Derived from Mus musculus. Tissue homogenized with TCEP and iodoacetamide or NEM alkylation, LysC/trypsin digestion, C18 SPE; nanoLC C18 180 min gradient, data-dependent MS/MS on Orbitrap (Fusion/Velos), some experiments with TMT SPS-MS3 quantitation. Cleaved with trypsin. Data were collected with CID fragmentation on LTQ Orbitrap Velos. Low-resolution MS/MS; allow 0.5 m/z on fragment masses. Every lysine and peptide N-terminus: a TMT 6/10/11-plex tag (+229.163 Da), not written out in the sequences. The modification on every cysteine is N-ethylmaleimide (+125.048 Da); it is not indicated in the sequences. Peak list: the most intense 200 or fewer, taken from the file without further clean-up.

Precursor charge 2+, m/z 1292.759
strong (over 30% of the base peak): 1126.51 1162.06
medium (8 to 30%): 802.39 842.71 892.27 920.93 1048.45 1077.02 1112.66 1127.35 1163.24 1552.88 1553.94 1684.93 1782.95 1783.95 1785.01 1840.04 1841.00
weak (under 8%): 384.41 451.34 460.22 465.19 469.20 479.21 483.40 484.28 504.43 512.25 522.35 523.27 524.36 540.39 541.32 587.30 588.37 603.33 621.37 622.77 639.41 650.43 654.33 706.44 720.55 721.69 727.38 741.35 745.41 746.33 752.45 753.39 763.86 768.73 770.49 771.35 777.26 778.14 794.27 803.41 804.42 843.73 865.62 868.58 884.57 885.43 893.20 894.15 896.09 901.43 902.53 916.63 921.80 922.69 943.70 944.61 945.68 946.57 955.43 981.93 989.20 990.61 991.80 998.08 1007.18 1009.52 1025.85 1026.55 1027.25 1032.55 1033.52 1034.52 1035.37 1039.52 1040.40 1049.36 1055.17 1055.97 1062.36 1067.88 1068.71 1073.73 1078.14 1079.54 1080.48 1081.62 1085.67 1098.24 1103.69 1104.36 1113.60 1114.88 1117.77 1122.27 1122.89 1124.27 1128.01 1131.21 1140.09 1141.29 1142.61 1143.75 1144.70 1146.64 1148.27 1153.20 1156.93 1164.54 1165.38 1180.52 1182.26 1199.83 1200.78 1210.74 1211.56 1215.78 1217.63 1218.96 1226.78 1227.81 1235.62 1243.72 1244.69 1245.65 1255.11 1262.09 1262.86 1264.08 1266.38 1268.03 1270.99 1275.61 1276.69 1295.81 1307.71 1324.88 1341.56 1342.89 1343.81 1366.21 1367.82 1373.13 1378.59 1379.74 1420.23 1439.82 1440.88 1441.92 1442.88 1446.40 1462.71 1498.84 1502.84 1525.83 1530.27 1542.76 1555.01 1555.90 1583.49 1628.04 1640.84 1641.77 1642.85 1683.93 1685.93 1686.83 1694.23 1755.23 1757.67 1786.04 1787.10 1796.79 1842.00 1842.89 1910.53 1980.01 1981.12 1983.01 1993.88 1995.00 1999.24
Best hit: LPFKPTTPVIMVGPGTGVAPF (99%)
PTMs: only the fixed ones
Chemical formula: C118[13C]8H200N24[15N]2O29S
Share of listed intensity explained: 48%
Bonds covered: 10 of 20
From protein: NADPH--cytochrome P450 reductase (Por, P37040)
Location: 520-540
Peptide ends: one end was not made by the enzyme
Residues the ladder does not order: L1-K4, P5-T7, P8-V9, P14-G17, P20-F21
Explained peaks:
y8: 745.41
y9 +G: 802.39
b4: 944.61
b7 +PTT: 1243.72
b9 +PV: 1439.82
b10 +I: 1552.88
b11 +M: 1683.93
b11 2+: 842.71
b12 +V: 1782.95
b12 2+: 892.27
b13 +G: 1840.04
b17 2+: 1077.02
b18 2+ +V: 1126.51
b19 2+ +A: 1162.06
y20-H2O 2+: 1112.66
y9 isotope: 803.41
b4 isotope: 945.68
b10 isotope: 1553.94